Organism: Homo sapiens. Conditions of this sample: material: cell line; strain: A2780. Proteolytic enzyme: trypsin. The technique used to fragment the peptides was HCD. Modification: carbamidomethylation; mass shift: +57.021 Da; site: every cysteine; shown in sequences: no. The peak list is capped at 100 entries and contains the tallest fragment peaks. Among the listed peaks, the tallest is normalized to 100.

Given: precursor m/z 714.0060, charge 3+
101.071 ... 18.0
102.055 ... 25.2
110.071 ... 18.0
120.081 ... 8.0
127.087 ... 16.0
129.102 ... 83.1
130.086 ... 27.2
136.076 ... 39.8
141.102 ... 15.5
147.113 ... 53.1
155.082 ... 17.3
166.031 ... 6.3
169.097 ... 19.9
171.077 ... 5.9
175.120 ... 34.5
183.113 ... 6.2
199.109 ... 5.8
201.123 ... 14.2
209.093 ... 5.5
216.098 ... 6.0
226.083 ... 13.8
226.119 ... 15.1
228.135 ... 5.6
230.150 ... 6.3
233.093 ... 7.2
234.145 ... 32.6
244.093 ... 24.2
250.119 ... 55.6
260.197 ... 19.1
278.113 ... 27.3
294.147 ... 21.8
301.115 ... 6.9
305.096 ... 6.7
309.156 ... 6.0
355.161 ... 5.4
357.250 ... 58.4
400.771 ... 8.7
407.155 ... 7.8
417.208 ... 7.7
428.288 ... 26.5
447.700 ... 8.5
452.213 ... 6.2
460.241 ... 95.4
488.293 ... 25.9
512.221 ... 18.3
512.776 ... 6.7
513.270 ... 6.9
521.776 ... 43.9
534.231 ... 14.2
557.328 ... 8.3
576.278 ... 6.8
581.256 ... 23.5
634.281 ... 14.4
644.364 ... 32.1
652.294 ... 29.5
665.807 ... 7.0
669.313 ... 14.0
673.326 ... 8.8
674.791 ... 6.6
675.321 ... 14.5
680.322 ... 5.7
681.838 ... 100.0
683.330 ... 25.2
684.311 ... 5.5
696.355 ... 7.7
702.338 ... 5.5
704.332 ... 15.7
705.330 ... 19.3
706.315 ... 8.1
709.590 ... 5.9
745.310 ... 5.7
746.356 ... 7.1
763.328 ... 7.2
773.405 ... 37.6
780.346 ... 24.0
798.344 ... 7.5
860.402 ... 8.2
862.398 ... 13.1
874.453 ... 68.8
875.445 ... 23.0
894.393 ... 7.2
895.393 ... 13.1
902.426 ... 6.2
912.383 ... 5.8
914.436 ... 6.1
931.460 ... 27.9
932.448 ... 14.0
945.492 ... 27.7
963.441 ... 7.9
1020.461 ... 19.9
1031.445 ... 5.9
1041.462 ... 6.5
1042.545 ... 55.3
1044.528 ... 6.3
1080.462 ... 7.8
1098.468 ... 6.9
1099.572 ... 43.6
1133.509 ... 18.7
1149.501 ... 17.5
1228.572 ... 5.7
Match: EPKDEAQNEGPATESEAPLK
Estimated probability: 0.99
Other candidates: -
Mods: none; Matched intensity: 45%; Source protein: Cell cycle and apoptosis regulator protein 2 (CCAR2, Q8N163); Position in protein: 597-616; Organism: Homo sapiens
Fragment annotation:
y1+: 147.113
y2+: 260.197
y3+: 357.250
y4+: 428.288
y5+: 557.328
y6+: 644.364
y7+: 773.405
y8+: 874.453
y9+: 945.492
y10+: 1042.545
y10++: 521.776
y11+: 1099.572
b9+: 1041.462
b10+: 1098.468
b13++: 684.311
y1-H2O+: 129.102
y1-NH3+: 130.086
y10-H2O++: 512.776
y10-NH3++: 513.270
b2-H2O+: 209.093
b3-H2O++: 169.097
b4-H2O+: 452.213
b5-H2O+: 581.256
b6-H2O+: 652.294
b7-H2O+: 780.346
b8-H2O+: 894.393
b8-NH3+: 895.393
b8-H2O++: 447.700
b9-H2O++: 512.221
b10-H2O+: 1080.462
a1+: 102.055
a2+: 199.109
internal GPA: 226.119
internal NEG: 301.115
internal EGPA: 355.161
immonium Q: 101.071